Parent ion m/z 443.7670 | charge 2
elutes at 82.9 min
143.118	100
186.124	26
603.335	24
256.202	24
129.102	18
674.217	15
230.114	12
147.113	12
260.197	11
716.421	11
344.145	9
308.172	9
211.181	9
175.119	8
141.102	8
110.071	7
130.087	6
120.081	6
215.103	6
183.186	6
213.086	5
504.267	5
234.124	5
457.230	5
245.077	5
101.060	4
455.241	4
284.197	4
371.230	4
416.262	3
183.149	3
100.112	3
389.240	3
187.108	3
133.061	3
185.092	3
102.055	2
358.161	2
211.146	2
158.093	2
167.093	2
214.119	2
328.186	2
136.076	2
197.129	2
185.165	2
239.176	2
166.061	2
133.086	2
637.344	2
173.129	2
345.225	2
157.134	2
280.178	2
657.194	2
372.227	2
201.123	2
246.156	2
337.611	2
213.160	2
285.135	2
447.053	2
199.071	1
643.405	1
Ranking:
- (+57.02)-IIVDELK [good, 90%]
Formula: C40H71N9O13; Calculated monoisotopic mass: 885.5171 Da; Explained intensity: 59%; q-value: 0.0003; Source protein: Small ribosomal subunit protein RACK1 (RACK1, P63244); Protein positions: 265-271
Identified fragments: 102.055 -> E immonium; 129.102 -> y1-H2O; 130.087 -> y1-NH3; 143.118 -> a1; 147.113 -> y1; 185.165 -> int(IV-CO); 187.108 -> int(VD-CO); 213.160 -> int(IV); 215.103 -> int(VD); 245.077 -> int(DE); 256.202 -> a2; 260.197 -> y2; 284.197 -> b2; 328.186 -> int(IVD); 344.145 -> int(VDE); 358.161 -> int(DEL); 371.230 -> y3-H2O; 389.240 -> y3; 457.230 -> int(IVDE); 504.267 -> y4; 603.335 -> y5; 716.421 -> y6

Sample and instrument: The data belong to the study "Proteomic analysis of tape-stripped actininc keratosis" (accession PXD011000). Organism(s): Homo sapiens. Sample conditions: material: skin stratum corneum (tape strip); clinical group: actinic keratosis lesion. Protease used: trypsin. Acquisition: HCD on Q Exactive.